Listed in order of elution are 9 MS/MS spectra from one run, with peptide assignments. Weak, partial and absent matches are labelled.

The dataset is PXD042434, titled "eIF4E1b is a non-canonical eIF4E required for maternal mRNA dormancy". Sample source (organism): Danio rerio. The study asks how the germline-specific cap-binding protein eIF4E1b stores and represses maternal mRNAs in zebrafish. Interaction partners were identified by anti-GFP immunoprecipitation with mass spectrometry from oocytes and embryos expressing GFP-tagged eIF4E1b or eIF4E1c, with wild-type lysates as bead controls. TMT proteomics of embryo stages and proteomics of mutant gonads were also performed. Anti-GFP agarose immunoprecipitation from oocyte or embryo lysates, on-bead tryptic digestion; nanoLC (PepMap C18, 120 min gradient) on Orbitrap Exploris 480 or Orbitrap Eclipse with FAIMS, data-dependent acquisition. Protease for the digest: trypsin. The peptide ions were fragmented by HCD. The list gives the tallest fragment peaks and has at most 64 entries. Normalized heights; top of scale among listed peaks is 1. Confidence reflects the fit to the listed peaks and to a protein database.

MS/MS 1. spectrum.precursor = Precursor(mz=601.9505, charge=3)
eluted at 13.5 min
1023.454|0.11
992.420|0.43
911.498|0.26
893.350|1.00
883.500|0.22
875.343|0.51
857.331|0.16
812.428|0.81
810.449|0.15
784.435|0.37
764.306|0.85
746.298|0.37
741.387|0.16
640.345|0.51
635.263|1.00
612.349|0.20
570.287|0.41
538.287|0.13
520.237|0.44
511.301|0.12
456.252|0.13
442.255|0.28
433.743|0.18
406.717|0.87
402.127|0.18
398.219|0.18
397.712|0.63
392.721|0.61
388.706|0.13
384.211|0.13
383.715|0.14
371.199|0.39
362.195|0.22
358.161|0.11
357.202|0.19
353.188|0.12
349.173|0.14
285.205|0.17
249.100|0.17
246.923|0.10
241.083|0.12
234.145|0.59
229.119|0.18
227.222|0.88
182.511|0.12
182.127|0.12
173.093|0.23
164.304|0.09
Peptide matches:
1) RKPEETAVEEN(deam)GNDSK, 98%
Protein match: Protein phosphatase 1G (ppm1g, F1QJE5)
Organism: Danio rerio
Neutral mass: 1802.830 Da
Peak assignments: 173.09 (int TA), 229.12 (int VE), 234.15 (y2), 285.21 (b2), 349.17 (y3), 358.16 (int VEE), 362.20 (b6-18^2), 371.20 (b6^2), 397.71 (b7-18^2), 402.13 (int N(deam)GND), 406.72 (b7^2), 456.25 (b8^2), 511.30 (b4), 520.24 (y5), 612.35 (a5), 635.26 (y6), 640.35 (b5), 741.39 (b6), 746.30 (y7-18), 764.31 (y7), 784.44 (a7), 812.43 (b7), 875.34 (y8-18), 883.50 (a8), 893.35 (y8), 911.50 (b8), 992.42 (y9)

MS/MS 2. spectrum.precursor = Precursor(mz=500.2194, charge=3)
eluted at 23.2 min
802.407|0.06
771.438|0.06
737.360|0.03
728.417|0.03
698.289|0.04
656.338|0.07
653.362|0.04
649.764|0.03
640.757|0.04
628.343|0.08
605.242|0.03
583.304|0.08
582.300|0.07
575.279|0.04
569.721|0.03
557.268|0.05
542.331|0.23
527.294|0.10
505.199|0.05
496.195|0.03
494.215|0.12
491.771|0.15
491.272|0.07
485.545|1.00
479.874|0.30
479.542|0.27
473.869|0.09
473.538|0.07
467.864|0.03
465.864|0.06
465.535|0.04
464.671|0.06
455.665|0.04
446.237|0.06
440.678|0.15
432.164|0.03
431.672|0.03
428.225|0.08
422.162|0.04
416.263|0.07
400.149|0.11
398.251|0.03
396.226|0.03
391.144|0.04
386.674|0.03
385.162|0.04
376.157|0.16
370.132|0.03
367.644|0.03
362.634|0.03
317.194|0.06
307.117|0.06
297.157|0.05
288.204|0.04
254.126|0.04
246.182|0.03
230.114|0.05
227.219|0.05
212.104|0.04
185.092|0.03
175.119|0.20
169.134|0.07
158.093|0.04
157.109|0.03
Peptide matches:
1) RQLEETEEEAAR, carrying a calcium ion in place of two protons (+37.947 Da) at an undetermined site, 90%
Protein match: Myosin-9a isoform X1 (myh9a, A0A8M2BD16)
Organism: Danio rerio
Neutral mass: 1497.636 Da
Peak assignments: 157.11 (y1-18), 158.09 (y1-17), 175.12 (y1), 317.19 (y3), 362.63 (y6-18^2), 398.25 (b3), 422.16 (y7^2), 428.23 (y4-18), 446.24 (y4), 494.22 (parent-18^3), 527.29 (b4), 557.27 (y5-18), 575.28 (y5), 628.34 (a5), 656.34 (b5)

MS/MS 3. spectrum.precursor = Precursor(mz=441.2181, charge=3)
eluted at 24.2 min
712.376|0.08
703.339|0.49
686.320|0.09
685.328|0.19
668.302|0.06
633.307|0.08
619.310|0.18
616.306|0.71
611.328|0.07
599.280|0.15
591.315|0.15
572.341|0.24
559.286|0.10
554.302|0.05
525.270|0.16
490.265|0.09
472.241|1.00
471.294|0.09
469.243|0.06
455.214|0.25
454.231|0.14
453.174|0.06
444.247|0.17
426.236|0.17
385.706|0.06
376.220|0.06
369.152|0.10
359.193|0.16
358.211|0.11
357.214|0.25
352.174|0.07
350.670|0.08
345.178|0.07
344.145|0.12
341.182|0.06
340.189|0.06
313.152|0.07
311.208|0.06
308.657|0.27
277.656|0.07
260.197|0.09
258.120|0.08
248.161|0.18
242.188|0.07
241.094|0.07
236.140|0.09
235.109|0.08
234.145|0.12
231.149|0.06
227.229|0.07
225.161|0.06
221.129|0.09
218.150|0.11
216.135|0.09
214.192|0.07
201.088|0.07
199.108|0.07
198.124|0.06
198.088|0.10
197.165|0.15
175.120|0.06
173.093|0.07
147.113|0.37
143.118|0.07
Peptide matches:
1) KLDDFSGS(-h2o)NQTK, 90%
Protein match: Thioredoxin (txna, Q7ZUI4)
Organism: Danio rerio
Neutral mass: 1320.632 Da
Peak assignments: 147.11 (y1), 214.19 (a2), 225.16 (b2-17), 235.11 (int FS), 241.09 (int GS(-h2o)N), 242.19 (b2), 248.16 (y2), 308.66 (y6^2), 340.19 (b3-17), 344.15 (int LDD), 352.17 (y7^2), 357.21 (b3), 358.21 (y3-18), 359.19 (y3-17), 369.15 (int GS(-h2o)NQ), 376.22 (y3), 444.25 (a4), 454.23 (b4-18), 455.21 (b4-17), 472.24 (b4), 490.27 (y4), 559.29 (y5), 591.32 (a5), 599.28 (y6-17), 616.31 (y6), 619.31 (b5), 685.33 (y7-18), 703.34 (y7)

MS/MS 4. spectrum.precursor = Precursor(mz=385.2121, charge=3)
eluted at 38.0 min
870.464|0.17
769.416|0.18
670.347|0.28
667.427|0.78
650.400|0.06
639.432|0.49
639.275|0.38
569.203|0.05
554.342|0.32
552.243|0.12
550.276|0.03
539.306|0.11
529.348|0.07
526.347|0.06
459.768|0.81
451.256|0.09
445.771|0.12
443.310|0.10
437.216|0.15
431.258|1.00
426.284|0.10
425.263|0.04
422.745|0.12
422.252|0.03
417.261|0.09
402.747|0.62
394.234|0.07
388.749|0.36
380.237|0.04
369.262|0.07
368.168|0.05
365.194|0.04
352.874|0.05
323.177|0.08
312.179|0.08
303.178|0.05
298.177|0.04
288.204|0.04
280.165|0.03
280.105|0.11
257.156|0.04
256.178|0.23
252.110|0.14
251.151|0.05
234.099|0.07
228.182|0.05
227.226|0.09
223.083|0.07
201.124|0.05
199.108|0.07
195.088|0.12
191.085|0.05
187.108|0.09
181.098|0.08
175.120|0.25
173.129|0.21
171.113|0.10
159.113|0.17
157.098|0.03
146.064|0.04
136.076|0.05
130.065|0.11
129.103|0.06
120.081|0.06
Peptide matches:
1) VSPTVMNLHR, 90%
Neutral mass: 1152.614 Da
Cleavage: one end was not made by the enzyme
Peak assignments: 159.11 (a2), 175.12 (y1), 187.11 (b2), 312.18 (y2), 323.18 (y8^3), 425.26 (y3), 539.31 (y4), 670.35 (y5), 769.42 (y6), 870.46 (y7)

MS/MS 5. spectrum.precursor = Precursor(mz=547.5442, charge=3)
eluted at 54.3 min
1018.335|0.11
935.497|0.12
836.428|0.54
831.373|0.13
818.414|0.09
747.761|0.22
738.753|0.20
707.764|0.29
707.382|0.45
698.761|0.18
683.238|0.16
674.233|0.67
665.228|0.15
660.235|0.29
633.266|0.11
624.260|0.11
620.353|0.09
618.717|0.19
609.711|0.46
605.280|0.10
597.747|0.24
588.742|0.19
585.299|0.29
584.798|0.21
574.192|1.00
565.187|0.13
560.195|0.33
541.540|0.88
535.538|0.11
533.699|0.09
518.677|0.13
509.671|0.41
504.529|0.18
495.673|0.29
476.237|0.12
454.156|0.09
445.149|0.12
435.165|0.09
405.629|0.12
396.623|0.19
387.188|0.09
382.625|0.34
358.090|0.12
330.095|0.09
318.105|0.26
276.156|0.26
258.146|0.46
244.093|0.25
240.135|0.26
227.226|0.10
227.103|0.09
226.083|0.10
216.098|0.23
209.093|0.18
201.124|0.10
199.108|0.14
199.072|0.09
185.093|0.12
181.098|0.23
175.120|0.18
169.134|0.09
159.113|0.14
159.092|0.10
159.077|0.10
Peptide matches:
1) EPC(mmts)APVEPEEAEEK, carrying a calcium ion in place of two protons (+37.947 Da) at an undetermined site, 40%
Neutral mass: 1639.611 Da
Peak assignments: 199.11 (a2), 209.09 (b2-18), 227.10 (b2), 258.15 (y2-18), 276.16 (y2), 358.09 (b3-18), 387.19 (y3-18), 476.24 (y4), 504.53 (y13^3), 541.54 (parent-18^3), 588.74 (y10-18^2), 597.75 (y10^2), 605.28 (y5), 624.26 (y11-18^2), 633.27 (y11^2), 698.76 (y12-18^2), 707.76 (y12^2), 831.37 (y7), 1018.34 (b9-18)

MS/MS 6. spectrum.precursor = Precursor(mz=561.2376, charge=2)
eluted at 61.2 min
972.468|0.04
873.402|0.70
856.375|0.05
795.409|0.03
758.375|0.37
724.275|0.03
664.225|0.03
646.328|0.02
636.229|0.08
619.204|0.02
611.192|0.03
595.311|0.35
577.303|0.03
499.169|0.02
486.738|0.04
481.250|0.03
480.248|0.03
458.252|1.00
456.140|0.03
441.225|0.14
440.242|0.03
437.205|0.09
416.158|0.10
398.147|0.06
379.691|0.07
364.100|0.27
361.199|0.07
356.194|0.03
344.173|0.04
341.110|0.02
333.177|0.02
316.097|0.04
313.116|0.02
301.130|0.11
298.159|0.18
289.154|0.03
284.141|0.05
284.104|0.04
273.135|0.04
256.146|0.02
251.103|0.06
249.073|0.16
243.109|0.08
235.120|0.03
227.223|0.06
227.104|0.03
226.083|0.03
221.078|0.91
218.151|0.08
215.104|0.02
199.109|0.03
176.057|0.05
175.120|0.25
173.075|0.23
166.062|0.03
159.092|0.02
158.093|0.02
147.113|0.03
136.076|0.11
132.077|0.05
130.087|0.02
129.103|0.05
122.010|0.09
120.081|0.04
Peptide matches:
1) C[+45.9877]VDYHPWR, 90%
Protein match: Uncharacterized protein LOC100126138 precursor (si:ch211-12h2.8, A0A8N7UZ82)
Organism: Danio rerio
Neutral mass: 1120.461 Da
Peak assignments: 122.01 (a1), 136.08 (immonium Y), 158.09 (y1-17), 159.09 (immonium W), 175.12 (y1), 215.10 (int VD), 221.08 (a2), 235.12 (int HP), 249.07 (b2), 256.15 (int PW-28), 273.14 (int YH-28), 284.14 (int PW), 298.16 (y4^2), 301.13 (int YH), 344.17 (y2-17), 361.20 (y2), 364.10 (b3), 379.69 (y5^2), 416.16 (int DYH), 437.21 (y6^2), 440.24 (y3-18), 441.23 (y3-17), 458.25 (y3), 486.74 (y7^2), 577.30 (y4-18), 595.31 (y4), 636.23 (a5), 664.23 (b5), 758.38 (y5), 856.38 (y6-17), 873.40 (y6), 972.47 (y7)

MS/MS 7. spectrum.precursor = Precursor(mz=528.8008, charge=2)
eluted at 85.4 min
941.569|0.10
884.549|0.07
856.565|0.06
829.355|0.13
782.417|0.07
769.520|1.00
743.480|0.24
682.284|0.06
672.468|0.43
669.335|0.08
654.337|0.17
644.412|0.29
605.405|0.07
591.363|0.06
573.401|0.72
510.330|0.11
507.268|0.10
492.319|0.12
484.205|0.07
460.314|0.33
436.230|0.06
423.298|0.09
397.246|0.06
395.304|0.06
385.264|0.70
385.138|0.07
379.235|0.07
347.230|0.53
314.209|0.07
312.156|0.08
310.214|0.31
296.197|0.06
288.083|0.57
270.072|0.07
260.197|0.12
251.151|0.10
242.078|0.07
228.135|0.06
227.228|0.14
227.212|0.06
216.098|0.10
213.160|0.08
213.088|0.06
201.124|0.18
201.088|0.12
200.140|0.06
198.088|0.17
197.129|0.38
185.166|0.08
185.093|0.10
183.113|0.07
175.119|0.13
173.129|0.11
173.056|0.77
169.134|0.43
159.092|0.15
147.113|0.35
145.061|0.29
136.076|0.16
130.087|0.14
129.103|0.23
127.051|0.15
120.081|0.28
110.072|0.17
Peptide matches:
1) N(deam)GDPVLISLK, 99%
Protein match: Coronin-1C-A (coro1ca, B0R0D7)
Organism: Danio rerio
Neutral mass: 1055.587 Da
Peak assignments: 129.10 (y1-18), 130.09 (y1-17), 145.06 (a2), 147.11 (y1), 169.13 (int PV-28), 173.06 (b2), 173.13 (int IS-28), 183.11 (int IS-18), 185.09 (int DP-28), 185.17 (int VL-28), 197.13 (int PV), 201.12 (int IS), 213.09 (int DP), 213.16 (int VL), 260.20 (y2), 270.07 (b3-18), 288.08 (b3), 296.20 (int LIS-18), 310.21 (int PVL), 312.16 (int DPV), 314.21 (int LIS), 347.23 (y3), 385.14 (b4), 385.26 (y7^2), 423.30 (int PVLI), 460.31 (y4), 484.21 (b5), 510.33 (int PVLIS), 573.40 (y5), 672.47 (y6), 769.52 (y7), 884.55 (y8), 941.57 (y9)

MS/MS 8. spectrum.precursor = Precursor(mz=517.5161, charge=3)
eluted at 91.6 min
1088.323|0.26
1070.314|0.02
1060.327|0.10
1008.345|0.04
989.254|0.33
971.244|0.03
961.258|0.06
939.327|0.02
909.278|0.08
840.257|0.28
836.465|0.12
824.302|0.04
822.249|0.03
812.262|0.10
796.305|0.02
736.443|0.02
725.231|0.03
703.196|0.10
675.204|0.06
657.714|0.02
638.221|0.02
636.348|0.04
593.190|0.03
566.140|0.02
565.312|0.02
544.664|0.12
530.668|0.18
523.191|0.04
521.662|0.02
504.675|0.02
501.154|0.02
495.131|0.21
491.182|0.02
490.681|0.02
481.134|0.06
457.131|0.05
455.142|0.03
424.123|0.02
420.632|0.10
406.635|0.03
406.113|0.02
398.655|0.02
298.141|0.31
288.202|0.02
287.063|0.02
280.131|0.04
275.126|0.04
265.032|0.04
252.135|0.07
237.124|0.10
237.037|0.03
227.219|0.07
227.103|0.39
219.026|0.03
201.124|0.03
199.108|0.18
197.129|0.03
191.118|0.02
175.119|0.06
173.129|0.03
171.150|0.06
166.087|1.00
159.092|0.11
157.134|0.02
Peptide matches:
1) C[+45.9877]DWDHHC[+45.9877]VPEAF, 90%
Protein match: Uncharacterized protein si:dkey-88l16.3 isoform X1 (si:dkey-88l16.3, A0AC58GLH5)
Organism: Danio rerio
Neutral mass: 1549.526 Da
Peak assignments: 159.09 (immonium W), 166.09 (y1), 197.13 (int VP), 199.11 (int PE-28), 227.10 (int PE), 237.04 (a2), 237.12 (y2), 265.03 (b2), 275.13 (int HH), 280.13 (int PEA-18), 287.06 (int HC[+45.9877]), 298.14 (int PEA), 420.63 (b6^2), 424.12 (int HHC[+45.9877]), 495.13 (b7^2), 523.19 (int HHC[+45.9877]V), 544.66 (b8^2), 566.14 (b4), 593.19 (b9^2), 657.71 (b10^2), 675.20 (a5), 703.20 (b5), 812.26 (a6), 822.25 (b6-18), 840.26 (b6), 961.26 (a7), 971.24 (b7-18), 989.25 (b7), 1060.33 (a8), 1070.31 (b8-18), 1088.32 (b8)

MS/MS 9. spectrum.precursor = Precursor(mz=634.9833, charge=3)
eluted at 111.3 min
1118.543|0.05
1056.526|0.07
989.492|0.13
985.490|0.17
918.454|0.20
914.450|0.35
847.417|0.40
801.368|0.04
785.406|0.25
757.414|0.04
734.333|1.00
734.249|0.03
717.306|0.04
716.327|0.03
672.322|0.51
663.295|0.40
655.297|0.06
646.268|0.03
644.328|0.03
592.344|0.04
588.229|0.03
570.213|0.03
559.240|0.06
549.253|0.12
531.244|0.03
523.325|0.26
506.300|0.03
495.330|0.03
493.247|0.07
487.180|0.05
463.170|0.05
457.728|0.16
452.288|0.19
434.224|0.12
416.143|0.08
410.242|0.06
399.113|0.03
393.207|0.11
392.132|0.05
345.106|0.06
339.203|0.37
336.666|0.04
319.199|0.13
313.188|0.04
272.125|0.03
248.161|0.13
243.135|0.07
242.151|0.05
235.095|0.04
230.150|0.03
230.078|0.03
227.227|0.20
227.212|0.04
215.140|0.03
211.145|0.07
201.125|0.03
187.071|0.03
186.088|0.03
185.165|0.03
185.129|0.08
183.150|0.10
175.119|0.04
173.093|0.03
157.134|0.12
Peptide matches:
1) PLQIAC[+45.9877]IEAAIANDDATK, 90%
Neutral mass: 1901.928 Da
Peak assignments: 157.13 (int IA-28), 173.09 (int AT), 183.15 (a2), 185.13 (int IA), 186.09 (int AN), 187.07 (int DA), 211.15 (b2), 215.14 (int IE-28), 230.08 (int ND), 230.15 (y2-18), 242.15 (int LQ), 243.14 (int IE), 248.16 (y2), 272.13 (int EAA), 313.19 (int QIA), 319.20 (y3), 339.20 (b3), 345.11 (int NDD), 392.13 (int C[+45.9877]IE), 416.14 (int ANDD), 434.22 (y4), 452.29 (b4), 463.17 (int AC[+45.9877]IE), 495.33 (a5), 506.30 (b5-17), 523.33 (b5), 531.24 (y5-18), 549.25 (y5), 644.33 (a6), 646.27 (y6-17), 655.30 (b6-17), 663.30 (y6), 672.32 (b6), 716.33 (y7-18), 717.31 (y7-17), 734.33 (y7), 757.41 (a7), 785.41 (b7), 847.42 (y8), 914.45 (b8), 918.45 (y9), 985.49 (b9), 989.49 (y10), 1056.53 (b10), 1118.54 (y11)